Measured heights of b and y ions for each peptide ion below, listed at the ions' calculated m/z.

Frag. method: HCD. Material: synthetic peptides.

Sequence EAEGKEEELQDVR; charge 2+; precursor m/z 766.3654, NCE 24
175.119 104 y1+
201.087 38 b2+
274.187 999 y2+
330.130 72 b3+
387.151 31 b4+
389.214 117 y3+
515.246 95 b5+
517.273 122 y4+
573.293 69 y9++
601.804 477 y10++
629.775 14 b11++
630.357 144 y5+
644.289 98 b6+
666.326 324 y11++
701.844 255 y12++
759.400 136 y6+
773.331 67 b7+
888.442 221 y7+
902.374 86 b8+
1015.458 57 b9+
1017.485 431 y8+
1143.516 43 b10+
1145.580 59 y9+
1202.601 155 y10+
1258.543 497 b11+
1331.644 26 y11+
1357.612 45 b12+

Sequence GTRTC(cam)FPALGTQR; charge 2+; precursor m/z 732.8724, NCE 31
159.076 95 b2+
175.119 652 y1+
303.178 75 y2+
315.178 262 b3+
416.225 55 b4+
446.211 36 b8++
461.247 204 y4+
502.753 37 b9++
574.331 117 y5+
576.256 84 b5+
581.787 62 b11++
645.817 124 b12++
653.838 112 y11++
704.362 87 y12++
723.324 398 b6+
742.421 999 y7+
889.489 318 y8+
891.414 251 b8+
1004.498 277 b9+
1049.520 237 y9+
1061.520 167 b10+
1150.567 458 y10+
1162.567 122 b11+
1290.626 234 b12+

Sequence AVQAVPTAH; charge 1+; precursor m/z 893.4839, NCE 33
156.077 163 y1+
171.113 37 b2+
227.114 125 y2+
299.171 307 b3+
328.162 39 y3+
370.208 519 b4+
425.214 999 y4+
469.277 83 b5+
524.283 70 y5+
595.320 35 y6+

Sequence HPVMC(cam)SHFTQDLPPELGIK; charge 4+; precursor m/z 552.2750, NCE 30
147.113 97 y1+
235.119 92 b2+
260.197 15 y2+
317.218 18 y3+
328.703 31 y6++
377.229 449 y7++
425.178 55 b7++
430.302 31 y4+
498.713 75 b8++
549.236 116 b9++
613.266 63 b10++
656.398 413 y6+
670.779 999 b11++
679.372 21 y12++
727.321 132 b12++
753.451 602 y7+

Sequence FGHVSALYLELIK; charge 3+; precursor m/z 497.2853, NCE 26
147.113 195 y1+
260.197 131 y2+
264.632 20 b5++
300.150 30 b6++
308.207 161 y5++
342.156 53 b3+
356.692 82 b7++
373.281 154 y3+
389.739 347 y6++
438.224 68 b8++
441.224 60 b4+
494.766 29 b9++
502.324 641 y4+
528.257 41 b5+
559.287 60 b10++
599.294 681 b6+
615.408 999 y5+
671.890 24 y12++
672.372 34 b12++
712.378 796 b7+
778.471 939 y6+
875.441 275 b8+
891.555 46 y7+
988.525 18 b9+
1117.568 33 b10+